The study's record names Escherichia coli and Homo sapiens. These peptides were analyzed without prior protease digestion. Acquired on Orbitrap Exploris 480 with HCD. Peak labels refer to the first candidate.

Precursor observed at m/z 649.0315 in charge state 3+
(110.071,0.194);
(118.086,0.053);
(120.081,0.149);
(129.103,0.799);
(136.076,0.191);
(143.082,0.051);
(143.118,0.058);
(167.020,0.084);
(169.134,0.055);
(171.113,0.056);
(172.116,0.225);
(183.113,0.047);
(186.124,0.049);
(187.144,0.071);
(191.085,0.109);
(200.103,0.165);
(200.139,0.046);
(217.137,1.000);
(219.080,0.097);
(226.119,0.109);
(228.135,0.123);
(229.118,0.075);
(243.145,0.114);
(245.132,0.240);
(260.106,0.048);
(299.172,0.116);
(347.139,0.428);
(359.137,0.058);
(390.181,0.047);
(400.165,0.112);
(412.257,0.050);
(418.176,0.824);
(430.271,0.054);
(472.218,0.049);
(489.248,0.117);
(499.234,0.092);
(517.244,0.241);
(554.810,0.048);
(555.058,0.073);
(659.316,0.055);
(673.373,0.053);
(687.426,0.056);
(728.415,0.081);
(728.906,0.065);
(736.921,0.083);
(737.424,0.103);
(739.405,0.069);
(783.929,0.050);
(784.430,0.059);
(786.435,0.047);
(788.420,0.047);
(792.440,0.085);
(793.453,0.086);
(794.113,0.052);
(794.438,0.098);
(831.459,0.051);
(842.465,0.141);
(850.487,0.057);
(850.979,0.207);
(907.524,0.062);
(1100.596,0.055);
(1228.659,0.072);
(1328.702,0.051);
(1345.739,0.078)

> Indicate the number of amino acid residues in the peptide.
The peptide is 17 residues long.

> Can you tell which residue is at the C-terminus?
The residue is valine (V).

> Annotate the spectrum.
118.086: y1, 659.316: y6, 1345.739: y12, 673.373: y12²⁺, 737.424: y13²⁺, 794.438: y14²⁺, 850.979: y15²⁺, 907.524: y16²⁺, 245.132: b2, 793.453: b14²⁺, 850.487: b15²⁺, 228.135: y2-H2O, 229.118: y2-NH3, 1328.702: y12-NH3, 728.906: y13-NH3²⁺, 842.465: y15-NH3²⁺, 217.137: a2, 136.076: imm Y

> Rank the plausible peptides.
MILNKPGLKYKPVCNQV
Probability correct: 99%

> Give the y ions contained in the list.
y1, y6, y12, y13, y14, y15 and y16.

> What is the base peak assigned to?
Ion a2 is the peak at m/z 217.137: the first 2 residues (MI), charge 1+, minus CO.